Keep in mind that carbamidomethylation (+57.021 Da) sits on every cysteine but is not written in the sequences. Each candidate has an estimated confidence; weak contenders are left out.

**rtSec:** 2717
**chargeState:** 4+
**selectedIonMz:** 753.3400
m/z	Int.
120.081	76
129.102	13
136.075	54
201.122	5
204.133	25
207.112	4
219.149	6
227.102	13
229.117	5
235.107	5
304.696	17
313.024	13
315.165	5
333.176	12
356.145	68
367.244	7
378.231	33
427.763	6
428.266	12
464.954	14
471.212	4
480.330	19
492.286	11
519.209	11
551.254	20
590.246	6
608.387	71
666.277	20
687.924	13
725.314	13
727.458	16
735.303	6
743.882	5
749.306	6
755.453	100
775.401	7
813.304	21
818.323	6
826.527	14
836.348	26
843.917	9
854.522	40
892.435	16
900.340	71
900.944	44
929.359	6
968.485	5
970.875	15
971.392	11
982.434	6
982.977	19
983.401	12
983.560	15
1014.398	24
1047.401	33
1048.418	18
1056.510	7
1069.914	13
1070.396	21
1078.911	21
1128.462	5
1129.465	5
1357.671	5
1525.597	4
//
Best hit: RPIIQFVESGDDKNSNYFSM[Oxidation]DSMEGK
ID confidence: secure, 98%
Molecular formula: C128H196N34O46S2 | Theoretical neutral mass: 3009.3484 Da | Mass error: -5.8 ppm | Matched intensity: 77% | Bond coverage: 19 of 25 | Protein: Tripartite motif-containing protein 29 (TRIM29, Q14134) | Species: Homo sapiens | Precursor neutral mass: 3009.331 Da
Fragment assignments:
m/z 755.453: b6
m/z 120.081: F immonium
m/z 608.387: b5
m/z 900.340: y8
m/z 136.075: Y immonium
m/z 900.944: b16++
m/z 854.522: b7
m/z 1047.401: y9
m/z 378.231: b6++
m/z 836.348: y8-CH4SO
m/z 204.133: y2
m/z 1014.398: y18++
m/z 1078.911: y19++
m/z 813.304: y7
m/z 1070.396: y19-NH3++
m/z 551.254: y5
m/z 666.277: y6
m/z 480.330: b4
m/z 304.696: b5++
m/z 892.435: b16-NH3++
m/z 727.458: a6
m/z 970.875: y17++
m/z 983.560: b8
m/z 826.527: a7
m/z 129.102: y1-H2O
m/z 1069.914: y19-H2O++
m/z 333.176: y3
m/z 492.286: b8++
m/z 843.917: b15++
m/z 367.244: b3
m/z 427.763: b7++
m/z 749.306: y7-CH4SO
m/z 590.246: y15+++
m/z 229.117: internal-VE
m/z 201.122: internal-VE-CO
m/z 235.107: internal-FS
m/z 1128.462: y20++
m/z 1357.671: b12
m/z 315.165: y3-H2O
m/z 1525.597: y13
m/z 207.112: internal-FS-CO

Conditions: The sample was sourced from Homo sapiens. The protease used was trypsin. Dissociation method: HCD.